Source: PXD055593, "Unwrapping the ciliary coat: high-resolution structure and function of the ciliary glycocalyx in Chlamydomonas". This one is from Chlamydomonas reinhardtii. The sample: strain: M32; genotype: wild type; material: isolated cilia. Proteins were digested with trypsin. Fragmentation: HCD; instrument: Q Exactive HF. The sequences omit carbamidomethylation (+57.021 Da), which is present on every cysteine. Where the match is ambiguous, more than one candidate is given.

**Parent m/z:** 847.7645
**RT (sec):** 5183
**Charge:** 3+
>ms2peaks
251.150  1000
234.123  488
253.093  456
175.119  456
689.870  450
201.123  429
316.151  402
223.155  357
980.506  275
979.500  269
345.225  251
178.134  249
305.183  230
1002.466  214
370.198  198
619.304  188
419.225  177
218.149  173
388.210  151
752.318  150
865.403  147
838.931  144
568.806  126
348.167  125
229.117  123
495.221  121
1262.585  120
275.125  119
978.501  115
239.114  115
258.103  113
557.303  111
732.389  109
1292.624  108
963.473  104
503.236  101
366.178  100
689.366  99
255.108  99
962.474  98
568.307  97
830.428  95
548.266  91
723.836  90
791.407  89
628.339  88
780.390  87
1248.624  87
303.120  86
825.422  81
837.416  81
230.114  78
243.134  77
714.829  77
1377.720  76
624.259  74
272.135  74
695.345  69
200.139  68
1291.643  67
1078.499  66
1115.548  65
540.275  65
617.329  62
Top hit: LHHDLEEQIHTNTQLLAENSAK (0.99)
Mods: none | Chemical formula: C108H173N33O38 | Cleavages seen: 12 of 21 | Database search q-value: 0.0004 | Protein match: Cilia- and flagella-associated protein 58 central coiled coil domain-containing protein (CHLRE_13g584400v5, A8HUA7) | Species: Chlamydomonas reinhardtii | Order not shown by the fragments: L1-H2, E6-Q8, H10-L15, A21-K22
Ions assigned: y2-H2O at 200.139; y2-NH3 at 201.123; y2 at 218.149; a2 at 223.155; b2 at 251.150; y3 at 305.183; HDL internal at 366.178; b3-H2O at 370.198; b3 at 388.210; y4 at 419.225; HDLE internal at 495.221; b4 at 503.236; y5 at 548.266; y6 at 619.304; y7 at 732.389; y17++ at 963.473; b8 at 1002.466; b9 at 1115.548